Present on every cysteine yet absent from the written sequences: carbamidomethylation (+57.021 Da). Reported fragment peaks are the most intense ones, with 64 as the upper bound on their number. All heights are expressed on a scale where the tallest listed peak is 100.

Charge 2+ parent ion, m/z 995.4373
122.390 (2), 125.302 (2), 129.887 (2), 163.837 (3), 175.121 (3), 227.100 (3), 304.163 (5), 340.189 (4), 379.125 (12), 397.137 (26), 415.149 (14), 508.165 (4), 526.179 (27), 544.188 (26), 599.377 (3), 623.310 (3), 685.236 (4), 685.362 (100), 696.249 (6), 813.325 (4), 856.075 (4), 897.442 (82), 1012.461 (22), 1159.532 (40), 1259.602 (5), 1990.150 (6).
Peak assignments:
| m/z | ion |
|---|---|
| 175.121 | y1 |
| 304.163 | y2 |
| 397.137 | b4-H2O |
| 415.149 | b4 |
| 526.179 | b5-H2O |
| 544.188 | b5 |
| 685.362 | y6 |
| 813.325 | b8-H2O |
| 897.442 | y8 |
| 1012.461 | y9 |
| 1159.532 | y10 |
Possible sequences:
- (-17.03)-QDSTESTVFDPDPANVER (prob. 90%)
Modifications: cyclisation to pyroglutamate on the N-terminus
Molecular formula: C83H124N22O35
Backbone bonds with an ion: 8 of 17
Source protein: Sorting nexin-20 (LOC113493324, A0A7E5VFI4)
Location: 30-47
Species: Trichoplusia ni
Measured neutral mass: 1988.860 Da

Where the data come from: Organisms in this study: Spodoptera frugiperda and Trichoplusia ni. Sample conditions: strain: High Five; material: cells; extract: tryptic peptides, high pH reversed-phase prefractionated; method: MaxQuant Andromeda peak list, HCD FTMS. Protease used: trypsin. Note that fragments of known charge are reported as if singly charged.